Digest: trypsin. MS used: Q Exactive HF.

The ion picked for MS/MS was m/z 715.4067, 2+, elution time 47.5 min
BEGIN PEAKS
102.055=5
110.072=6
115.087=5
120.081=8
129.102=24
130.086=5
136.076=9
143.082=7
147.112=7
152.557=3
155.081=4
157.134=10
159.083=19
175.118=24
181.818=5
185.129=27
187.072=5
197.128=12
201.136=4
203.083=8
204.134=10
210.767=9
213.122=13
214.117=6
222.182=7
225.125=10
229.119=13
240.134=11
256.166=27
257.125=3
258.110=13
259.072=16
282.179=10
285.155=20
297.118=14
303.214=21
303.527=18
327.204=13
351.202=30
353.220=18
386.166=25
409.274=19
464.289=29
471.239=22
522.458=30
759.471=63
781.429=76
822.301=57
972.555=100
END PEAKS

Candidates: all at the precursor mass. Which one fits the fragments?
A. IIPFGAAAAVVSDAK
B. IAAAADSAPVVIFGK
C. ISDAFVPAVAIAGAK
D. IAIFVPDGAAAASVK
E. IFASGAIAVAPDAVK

B, which is IAAAADSAPVVIFGK. Matches (b and y ions) = 1 for A, 8 for B, 1 for C, 2 for D and 1 for E.

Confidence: 99%
Assignments: Imm-F (120.081); y_1-H2O (129.102); y_1-NH3 (130.086); y_1 (147.112); a_2 (157.134); b_2 (185.129); y_2 (204.134); int. AAA (214.117); b_3 (256.166); int. AAD (258.110); int. AAAA (285.155); b_4 (327.204); y_3 (351.202); y_4 (464.289); y_7 (759.471)